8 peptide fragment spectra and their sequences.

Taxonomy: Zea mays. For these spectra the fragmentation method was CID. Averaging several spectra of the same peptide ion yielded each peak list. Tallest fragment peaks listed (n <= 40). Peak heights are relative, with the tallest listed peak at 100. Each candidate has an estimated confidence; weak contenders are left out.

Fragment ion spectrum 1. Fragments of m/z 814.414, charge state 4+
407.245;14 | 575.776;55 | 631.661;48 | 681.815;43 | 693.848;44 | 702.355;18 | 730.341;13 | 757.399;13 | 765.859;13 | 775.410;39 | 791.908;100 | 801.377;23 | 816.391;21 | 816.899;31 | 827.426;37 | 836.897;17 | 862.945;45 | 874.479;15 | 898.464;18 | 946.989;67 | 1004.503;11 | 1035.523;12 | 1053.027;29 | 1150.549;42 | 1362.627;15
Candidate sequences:
1. LHRPSPSPYDPDPAAAPVPATAGDGELFRPR: 90%
Monoisotopic mass: 3253.6269 Da
Annotated peaks: {"y(15)(2+)": 791.908, "y(19)(2+)": 946.989, "b(10)(2+)": 575.776, "y(19)(3+)": 631.661, "y(17)(2+)": 862.945, "y(13)(2+)": 693.848, "b(12)(2+)": 681.815, "b(10)": 1150.549, "b(7)": 775.410, "y(16)(2+)": 827.426, "y(21)(2+)": 1053.027, "b(15)(2+)": 801.377, "y(21)(3+)": 702.355, "y(18)(2+)": 898.464, "b(16)(2+)": 836.897, "b(12)": 1362.627, "y(7)": 874.479, "b(3)": 407.245, "b(7)-H2O": 757.399, "b(13)(2+)": 730.341, "b(14)(2+)": 765.859, "b(9)": 1035.523, "y(20)(2+)": 1004.503}

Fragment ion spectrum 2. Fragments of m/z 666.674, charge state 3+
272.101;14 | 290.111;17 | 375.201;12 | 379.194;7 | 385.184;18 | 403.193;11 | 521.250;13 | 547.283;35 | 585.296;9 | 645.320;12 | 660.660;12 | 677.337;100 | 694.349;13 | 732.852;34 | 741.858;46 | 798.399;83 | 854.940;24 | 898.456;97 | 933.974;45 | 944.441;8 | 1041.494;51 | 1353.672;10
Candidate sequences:
1. MASILEPSKPSYFPAMTK: 99%
Monoisotopic mass: 1997.0002 Da
Annotated peaks: {"y(12)(2+)": 677.337, "y(16)(2+)": 898.456, "y(14)(2+)": 798.399, "y(9)": 1041.494, "y(13)(2+)": 741.858, "y(17)(2+)": 933.974, "y(5)": 547.283, "y(13)-H2O(2+)": 732.852, "y(15)(2+)": 854.940, "b(4)-H2O": 385.184, "b(3)": 290.111, "b(3)-H2O": 272.101, "y(9)(2+)": 521.250, "y(6)": 694.349, "b(6)": 645.320, "a(4)": 375.201, "precursor-H2O(3+)": 660.660, "b(4)": 403.193, "y(12)": 1353.672, "y(10)(2+)": 585.296, "y(8)": 944.441, "y(3)": 379.194}

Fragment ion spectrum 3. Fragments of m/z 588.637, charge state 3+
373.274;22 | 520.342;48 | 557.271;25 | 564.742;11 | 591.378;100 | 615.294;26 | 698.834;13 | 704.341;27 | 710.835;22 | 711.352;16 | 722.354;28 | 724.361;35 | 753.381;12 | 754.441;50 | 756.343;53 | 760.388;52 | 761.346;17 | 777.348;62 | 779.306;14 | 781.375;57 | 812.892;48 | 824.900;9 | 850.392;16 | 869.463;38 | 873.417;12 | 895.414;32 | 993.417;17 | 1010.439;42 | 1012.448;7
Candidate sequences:
1. LTIHGSDGNDYAFLLK: 90%
Monoisotopic mass: 1762.8890 Da
Annotated peaks: {"y(5)": 591.378, "b(8)": 781.375, "y(6)": 754.441, "y(4)": 520.342, "b(10)": 1010.439, "y(7)": 869.463, "b(7)": 724.361, "b(9)": 895.414, "y(3)": 373.274, "b(10)-NH3": 993.417, "a(8)": 753.381}

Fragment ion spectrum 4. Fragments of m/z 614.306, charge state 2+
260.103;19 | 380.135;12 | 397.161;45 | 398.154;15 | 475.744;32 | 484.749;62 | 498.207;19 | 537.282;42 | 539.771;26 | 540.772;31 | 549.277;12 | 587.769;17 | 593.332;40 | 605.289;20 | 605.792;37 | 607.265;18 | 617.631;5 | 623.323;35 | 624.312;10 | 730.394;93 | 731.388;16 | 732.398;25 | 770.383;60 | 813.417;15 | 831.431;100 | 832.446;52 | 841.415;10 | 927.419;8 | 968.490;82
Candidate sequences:
1. MQHTHATFVR: 90%
Monoisotopic mass: 1226.5979 Da
Annotated peaks: {"y(7)": 831.431, "y(6)": 730.394, "y(8)": 968.490, "y(8)(2+)": 484.749, "y(7) iso1": 832.446, "b(3)": 397.161, "y(5)": 593.332, "precursor-NH3(2+)": 605.792, "y(8)-H2O(2+)": 475.744, "y(9)-H2O(2+)": 539.771, "precursor-H2O(2+)": 605.289, "b(4)": 498.207, "b(2)": 260.103, "y(6) iso1": 731.388, "y(7)-H2O": 813.417, "b(3)-NH3": 380.135}

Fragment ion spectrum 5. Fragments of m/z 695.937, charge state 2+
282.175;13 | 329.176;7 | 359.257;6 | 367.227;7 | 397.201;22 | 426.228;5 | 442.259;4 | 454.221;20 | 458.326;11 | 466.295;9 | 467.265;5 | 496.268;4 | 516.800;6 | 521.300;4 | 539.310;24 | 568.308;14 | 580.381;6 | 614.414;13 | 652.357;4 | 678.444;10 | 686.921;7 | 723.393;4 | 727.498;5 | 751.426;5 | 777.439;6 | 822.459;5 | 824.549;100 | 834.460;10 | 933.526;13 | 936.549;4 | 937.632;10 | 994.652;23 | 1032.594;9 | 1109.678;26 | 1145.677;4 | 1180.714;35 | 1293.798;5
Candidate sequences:
1. PLAN(+0.98)GIPIGVVLVK: 99%
Monoisotopic mass: 1389.8595 Da
Annotated peaks: {"y(8)": 824.549, "y(12)": 1180.714, "y(11)": 1109.678, "y(10)": 994.652, "b(4)": 397.201, "b(5)": 454.221, "y(6)": 614.414, "b(10)": 933.526, "b(3)": 282.175, "y(4)": 458.326, "b(9)": 834.460, "y(9)": 937.632, "int(PIGVV)": 466.295, "b(11)": 1032.594, "precursor-H2O(2+)": 686.921, "int(PIGV)": 367.227, "y(3)": 359.257, "b(8)": 777.439, "y(13)": 1293.798, "a(5)": 426.228, "y(7)": 727.498, "b(12)": 1145.677}

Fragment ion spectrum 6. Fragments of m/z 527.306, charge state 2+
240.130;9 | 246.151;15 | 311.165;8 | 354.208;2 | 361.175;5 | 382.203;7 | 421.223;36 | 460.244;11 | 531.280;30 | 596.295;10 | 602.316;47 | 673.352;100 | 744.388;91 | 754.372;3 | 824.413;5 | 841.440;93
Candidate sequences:
1. LVPAAAAVDAR: 99%
Monoisotopic mass: 1052.5978 Da
Annotated peaks: {"y(7)": 673.352, "y(9)": 841.440, "y(8)": 744.388, "y(6)": 602.316, "y(9)(2+)": 421.223, "y(5)": 531.280, "y(2)": 246.151, "y(4)": 460.244, "int(PAA)": 240.130, "int(PAAA)": 311.165, "int(PAAAA)": 382.203, "y(3)": 361.175, "y(9)-NH3": 824.413}

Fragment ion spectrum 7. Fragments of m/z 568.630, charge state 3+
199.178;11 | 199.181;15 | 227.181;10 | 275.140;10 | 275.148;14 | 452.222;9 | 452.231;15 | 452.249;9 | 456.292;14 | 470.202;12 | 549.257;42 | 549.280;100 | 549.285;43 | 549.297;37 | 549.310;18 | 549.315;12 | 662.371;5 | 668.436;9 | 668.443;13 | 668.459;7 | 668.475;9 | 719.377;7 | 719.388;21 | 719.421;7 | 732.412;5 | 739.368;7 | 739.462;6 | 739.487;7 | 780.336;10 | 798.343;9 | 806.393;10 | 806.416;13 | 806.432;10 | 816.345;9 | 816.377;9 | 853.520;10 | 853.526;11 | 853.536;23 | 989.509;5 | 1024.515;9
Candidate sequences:
1. LLPAWDTTSGIPYNR: 90%
Monoisotopic mass: 1702.8679 Da
Annotated peaks: {"y(4)": 549.280, "y(6)": 719.388, "a(2)": 199.181, "y(7)": 806.416, "int(PAWD)": 470.202, "y(4)(2+)": 275.140, "b(2)": 227.181, "y(3)": 452.222, "b(10)-H2O": 1024.515, "y(13)(2+)": 739.368, "y(5)": 662.371}

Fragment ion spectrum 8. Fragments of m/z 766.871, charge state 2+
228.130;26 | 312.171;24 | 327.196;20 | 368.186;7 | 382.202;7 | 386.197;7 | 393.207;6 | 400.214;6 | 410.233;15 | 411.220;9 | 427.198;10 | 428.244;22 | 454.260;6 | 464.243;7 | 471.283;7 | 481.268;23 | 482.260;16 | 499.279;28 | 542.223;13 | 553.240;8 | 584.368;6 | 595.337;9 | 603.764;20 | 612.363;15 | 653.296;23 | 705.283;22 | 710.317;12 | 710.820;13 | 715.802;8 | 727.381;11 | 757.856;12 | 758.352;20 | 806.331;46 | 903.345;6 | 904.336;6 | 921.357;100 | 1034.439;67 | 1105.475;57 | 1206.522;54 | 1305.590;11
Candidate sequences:
1. LNVTAIDTYDDHR: 99%
Monoisotopic mass: 1531.7267 Da
Annotated peaks: {"y(7)": 921.357, "y(8)": 1034.439, "y(9)": 1105.475, "y(10)": 1206.522, "y(6)": 806.331, "b(5)": 499.279, "b(2)": 228.130, "y(2)": 312.171, "b(5)-H2O": 481.268, "y(11)(2+)": 653.296, "b(4)": 428.244, "y(5)": 705.283, "y(10)(2+)": 603.764, "b(3)": 327.196, "precursor-NH3(2+)": 758.352, "b(4)-H2O": 410.233, "b(6)": 612.363, "y(4)": 542.223, "y(12)(2+) iso1": 710.820, "y(12)(2+)": 710.317, "precursor-H2O(2+)": 757.856, "b(7)": 727.381, "y(11)": 1305.590, "y(3)": 427.198, "b(6)-NH3": 595.337, "b(4)-NH3": 411.220, "y(9)(2+)": 553.240, "int(NVTA)": 386.197, "a(5)": 471.283, "y(7)-NH3": 904.336, "y(7)-H2O": 903.345, "a(6)": 584.368}